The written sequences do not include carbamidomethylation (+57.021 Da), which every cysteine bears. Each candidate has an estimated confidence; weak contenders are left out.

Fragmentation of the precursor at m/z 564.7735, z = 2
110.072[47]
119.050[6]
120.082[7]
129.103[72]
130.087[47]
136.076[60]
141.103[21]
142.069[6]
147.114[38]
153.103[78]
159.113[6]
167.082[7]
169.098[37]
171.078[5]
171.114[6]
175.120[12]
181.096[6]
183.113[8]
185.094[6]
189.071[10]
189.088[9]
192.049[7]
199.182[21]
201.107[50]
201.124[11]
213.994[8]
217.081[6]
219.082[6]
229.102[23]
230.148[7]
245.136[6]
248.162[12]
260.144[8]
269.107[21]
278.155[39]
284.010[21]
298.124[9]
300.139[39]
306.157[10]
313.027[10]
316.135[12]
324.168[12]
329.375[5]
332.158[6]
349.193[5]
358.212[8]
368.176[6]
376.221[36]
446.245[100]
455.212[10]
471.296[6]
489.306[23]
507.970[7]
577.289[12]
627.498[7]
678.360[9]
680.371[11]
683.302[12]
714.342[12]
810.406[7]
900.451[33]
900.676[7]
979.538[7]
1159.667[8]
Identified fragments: 110.072 -> imm(H), 129.103 -> y1-H2O, 130.087 -> y1-NH3, 147.114 -> y1, 201.107 -> a2, 229.102 -> b2, 260.144 -> y2-H2O, 278.155 -> y2, 298.124 -> b3-H2O, 300.139 -> internal MPA, 306.157 -> internal SVH-H2O, 316.135 -> b3, 324.168 -> internal SVH, 349.193 -> y3, 368.176 -> internal VHM, 446.245 -> y4, 455.212 -> internal MSVH, 577.289 -> y5, 683.302 -> b6, 714.342 -> y6, 900.451 -> y8
Match: PMSVHMPAMK
Match confidence: confident
Next best: none
Elemental formula: C48H81N13O12S3
Precursor error: +3.1 ppm
Matched intensity: 51%
Source protein: Cerebral dopamine neurotrophic factor (CDNF, Q49AH0)
Position in protein: 102-111
Organism: Homo sapiens
Order not fixed by the main ion series: P1-M2

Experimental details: Taxonomy: Homo sapiens. Digestion was done with trypsin. The technique used to fragment the peptides was HCD.